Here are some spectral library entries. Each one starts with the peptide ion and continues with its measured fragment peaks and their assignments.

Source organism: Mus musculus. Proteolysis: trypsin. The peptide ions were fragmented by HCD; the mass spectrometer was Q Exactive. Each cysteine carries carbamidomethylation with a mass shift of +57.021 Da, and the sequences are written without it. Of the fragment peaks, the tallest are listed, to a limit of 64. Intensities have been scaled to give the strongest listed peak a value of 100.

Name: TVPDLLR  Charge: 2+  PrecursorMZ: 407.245
60.045 / 4.1
60.056 / 9.1
70.066 / 76.8 (imm(P))
72.081 / 30.7 (imm(V))
73.029 / 4.9
74.061 / 14.6 (a1)
84.045 / 10.0
84.081 / 9.6
86.097 / 94.8 (imm(L/I))
87.044 / 8.0
89.060 / 4.1
92.285 / 3.1
96.966 / 7.0
96.972 / 5.2
101.071 / 16.0
101.077 / 3.3
110.071 / 7.2
120.081 / 16.9
127.086 / 4.2
128.107 / 5.2
129.102 / 13.6
136.075 / 6.0
141.064 / 3.7
143.118 / 60.2
147.112 / 4.2
155.081 / 9.7
155.118 / 3.6
157.095 / 4.1
158.092 / 8.1 (y1-NH3)
167.080 / 6.8
171.112 / 11.9
173.128 / 100.0 (a2)
175.118 / 36.7 (y1)
185.092 / 6.8 (internal PD-CO)
186.033 / 6.8
187.142 / 4.0
197.128 / 5.8 (internal VP)
199.180 / 6.0
201.123 / 16.5 (b2)
213.013 / 3.5
213.086 / 13.4 (internal PD)
228.133 / 7.5
230.112 / 3.2
267.141 / 3.9
271.176 / 6.8 (y2-NH3)
272.171 / 3.4
282.098 / 3.3
284.171 / 4.8
288.202 / 9.5 (y2)
299.118 / 3.1
307.186 / 23.2 (y5++)
326.171 / 8.4 (internal PDL)
334.720 / 3.5
385.031 / 3.4
393.790 / 3.3
401.287 / 25.5 (y3)
421.197 / 3.4
467.072 / 3.6
502.331 / 3.9
516.311 / 26.3 (y4)
581.365 / 4.3
613.365 / 33.3 (y5)
644.368 / 9.8
645.382 / 3.8
Posterior probability: 98%